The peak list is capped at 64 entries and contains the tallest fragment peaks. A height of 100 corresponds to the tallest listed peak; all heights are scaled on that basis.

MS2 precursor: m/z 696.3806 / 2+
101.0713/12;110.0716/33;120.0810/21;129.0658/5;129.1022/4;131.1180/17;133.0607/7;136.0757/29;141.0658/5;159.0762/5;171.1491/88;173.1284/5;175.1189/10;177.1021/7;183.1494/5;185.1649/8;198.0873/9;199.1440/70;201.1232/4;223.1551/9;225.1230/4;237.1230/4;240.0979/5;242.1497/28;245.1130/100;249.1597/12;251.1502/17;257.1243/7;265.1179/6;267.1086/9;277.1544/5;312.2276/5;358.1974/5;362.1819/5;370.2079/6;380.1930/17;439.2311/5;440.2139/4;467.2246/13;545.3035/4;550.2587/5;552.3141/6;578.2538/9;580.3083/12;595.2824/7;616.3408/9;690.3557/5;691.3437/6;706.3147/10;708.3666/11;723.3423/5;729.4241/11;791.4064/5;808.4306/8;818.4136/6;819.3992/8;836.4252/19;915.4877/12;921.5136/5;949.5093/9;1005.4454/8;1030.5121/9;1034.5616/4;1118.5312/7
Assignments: 245.1130 (y2+), 358.1974 (y3+), 199.1440 (b2+), 312.2276 (b3+), 1034.5616 (b9+), 171.1491 (a2+), 362.1819 (internal LEH-H2O), 370.2079 (internal LQQ), 380.1930 (internal LEH), 467.2246 (internal SLEH), 101.0713 (imm. Q), 110.0716 (imm. H)
Sequences that fit:
* VVLQQSLEHLPE [0.30]
* other [0.70]

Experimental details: The origin of the sample is Synechococcus elongatus PCC 7942 = FACHB-805. The study examines how thylakoid membranes and photosynthetic complexes are formed in the cyanobacterium Synechococcus elongatus PCC 7942. Thylakoid biogenesis was modulated by light: cultures were grown 14 days under growth light or high light, then the high-light culture was moved to low light for 5 days. Thylakoid membrane proteomes were compared across these stages by label-free quantification. Conditions of this sample: strain: PCC 7942; material: isolated thylakoid membranes; genotype: wild type; medium: BG11; treatment: growth light (40 µmol photons m-2 s-1); time: 14 days. Proteolysis was carried out with trypsin. The data come from Q Exactive.